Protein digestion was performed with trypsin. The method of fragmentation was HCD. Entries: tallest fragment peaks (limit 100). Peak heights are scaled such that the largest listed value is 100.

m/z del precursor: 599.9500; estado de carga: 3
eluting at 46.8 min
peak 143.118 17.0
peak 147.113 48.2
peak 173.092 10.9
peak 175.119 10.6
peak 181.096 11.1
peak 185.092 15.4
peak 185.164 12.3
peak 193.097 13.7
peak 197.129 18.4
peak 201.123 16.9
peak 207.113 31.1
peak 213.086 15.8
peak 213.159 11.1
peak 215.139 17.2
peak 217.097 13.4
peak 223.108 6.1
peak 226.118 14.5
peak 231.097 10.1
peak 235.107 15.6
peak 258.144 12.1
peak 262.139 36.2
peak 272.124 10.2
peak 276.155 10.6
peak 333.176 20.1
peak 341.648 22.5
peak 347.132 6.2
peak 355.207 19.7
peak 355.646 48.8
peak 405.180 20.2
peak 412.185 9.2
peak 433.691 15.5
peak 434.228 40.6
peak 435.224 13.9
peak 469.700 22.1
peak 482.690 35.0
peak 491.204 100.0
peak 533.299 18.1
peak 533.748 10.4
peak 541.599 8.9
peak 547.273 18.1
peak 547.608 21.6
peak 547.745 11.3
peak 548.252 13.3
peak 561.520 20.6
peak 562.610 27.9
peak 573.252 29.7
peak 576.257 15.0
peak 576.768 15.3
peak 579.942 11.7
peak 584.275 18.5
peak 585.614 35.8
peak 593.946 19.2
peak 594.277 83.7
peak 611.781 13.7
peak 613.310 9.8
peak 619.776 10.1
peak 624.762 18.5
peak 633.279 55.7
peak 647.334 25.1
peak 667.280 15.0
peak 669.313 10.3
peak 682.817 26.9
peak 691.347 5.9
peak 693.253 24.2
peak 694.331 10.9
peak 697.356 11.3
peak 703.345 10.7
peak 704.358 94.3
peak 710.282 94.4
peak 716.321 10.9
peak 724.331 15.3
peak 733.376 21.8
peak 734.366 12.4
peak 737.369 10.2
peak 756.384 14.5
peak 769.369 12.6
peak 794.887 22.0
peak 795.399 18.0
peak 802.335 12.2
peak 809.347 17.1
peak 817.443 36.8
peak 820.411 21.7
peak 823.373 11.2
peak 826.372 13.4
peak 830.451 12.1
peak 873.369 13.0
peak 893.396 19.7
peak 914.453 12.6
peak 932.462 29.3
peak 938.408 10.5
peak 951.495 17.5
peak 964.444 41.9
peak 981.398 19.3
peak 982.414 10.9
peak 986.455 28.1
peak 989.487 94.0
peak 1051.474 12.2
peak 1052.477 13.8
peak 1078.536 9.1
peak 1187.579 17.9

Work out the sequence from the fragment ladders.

With m/z 599.9500 and charge 3+, the precursor has a neutral mass of 1796.828 Da.

y ladder as read from the C-terminus, with water plus a proton (19.018) as the base:
y1 147.113: +128.095 = K
y2 262.139: +115.026 = D
y3 333.176: +71.037 = A
y4 434.228: +101.052 = T
y5 533.299: +99.071 = V
y6 647.334: +114.035 = N
y7 704.358: +57.024 = G
y8 817.443: +113.085 = L/I
y9 932.462: +115.019 = D
y10 989.487: +57.025 = G
From the last y ion to the whole peptide (MH+): 808.35 = an unassigned stretch

Beginning at a proton (1.007), read the b ions from the N-terminus:
b? 710.282: +709.275 = an unassigned stretch
b? 809.347: +99.065 = V
b? 981.398: +172.051 = a gap (could be D + G, in either order)

What the steps support is <709.275>VGDLGNVTADK; they leave the rest open. Read L as L or I.

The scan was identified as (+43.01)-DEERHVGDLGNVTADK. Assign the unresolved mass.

- (+43.01)-DEERH: calculated 709.278, observed 709.275
Total: 1796.829 Da calculated, 1796.828 Da from the precursor.

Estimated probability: 0.99
Peak annotations: y1 147.11, internal-TA 173.09, internal-VT 201.12, y5-H2O 2+ 258.14, y2 262.14, internal-VGD 272.12, y3 333.18, b5-NH3 2+ 347.13, b5 2+ 355.65, b6 2+ 405.18, b7 2+ 433.69, y4 434.23, b8-NH3 2+ 482.69, b8 2+ 491.20, y5 533.30, y15 3+ 547.27, y15 3+ M+1 547.61, b9 2+ 547.75, b10 2+ 576.26, p-H2O 3+ 593.95, p-NH3 3+ 594.28, y12 2+ 613.31, b11-NH3 2+ 624.76, b11 2+ 633.28, y6 647.33, b12 2+ 682.82, b5-NH3 693.25, y7 704.36, b5 710.28, b13-H2O 2+ 724.33, b6 809.35, y8 817.44, y15 2+ 820.41, b15 2+ 826.37, y9-H2O 914.45, y9 932.46, b8 981.40, y10 989.49